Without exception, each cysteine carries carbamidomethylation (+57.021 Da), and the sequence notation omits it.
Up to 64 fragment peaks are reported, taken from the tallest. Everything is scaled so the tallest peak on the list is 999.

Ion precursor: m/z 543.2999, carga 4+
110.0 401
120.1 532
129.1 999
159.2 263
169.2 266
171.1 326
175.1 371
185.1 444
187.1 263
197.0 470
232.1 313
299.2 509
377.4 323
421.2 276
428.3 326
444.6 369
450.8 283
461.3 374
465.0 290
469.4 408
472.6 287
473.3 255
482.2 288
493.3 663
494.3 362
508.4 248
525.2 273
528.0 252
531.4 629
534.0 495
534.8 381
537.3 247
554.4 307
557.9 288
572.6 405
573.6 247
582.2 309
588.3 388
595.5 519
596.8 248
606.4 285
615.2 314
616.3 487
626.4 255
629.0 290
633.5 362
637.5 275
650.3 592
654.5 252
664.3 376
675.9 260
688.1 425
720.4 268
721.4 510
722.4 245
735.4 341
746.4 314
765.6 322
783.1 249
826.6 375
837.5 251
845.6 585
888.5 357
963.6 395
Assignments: y1+ 175.1, y3+ 469.4, y4+ 606.4, y5+ 721.4, y10++ 595.5, y12++ 688.1, b15++ 783.1, y4-H2O+ 588.3, y9-H2O++ or y15+++ 557.9, H immonium 110.0, F immonium 120.1, y5+ M+1 722.4
First choice: KIEKPVTGQGAVQLDHFFR
Posterior probability: 0.99
Mods: none
Formula: C99H156N28O27
Share of listed intensity explained: 20%
Backbone bonds with an ion: 6 of 18
Taxon: Toxoplasma gondii
Measured neutral mass: 2169.170 Da
Residues whose order the peaks leave open: K1-T7, G8-Q9, G10-L14

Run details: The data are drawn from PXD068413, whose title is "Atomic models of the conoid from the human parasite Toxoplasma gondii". Biological source: Toxoplasma gondii. Cryo-EM structures of the Toxoplasma gondii conoid complexes were determined and conoid proteins identified. Proteomics of isolated conoid preparations (gel-separated, pooled sections) supported protein identification; a single run is deposited. The proteins underwent trypsin digestion. The experiment used Orbitrap Eclipse as its mass spectrometer. Fragment tolerance: 0.5 m/z.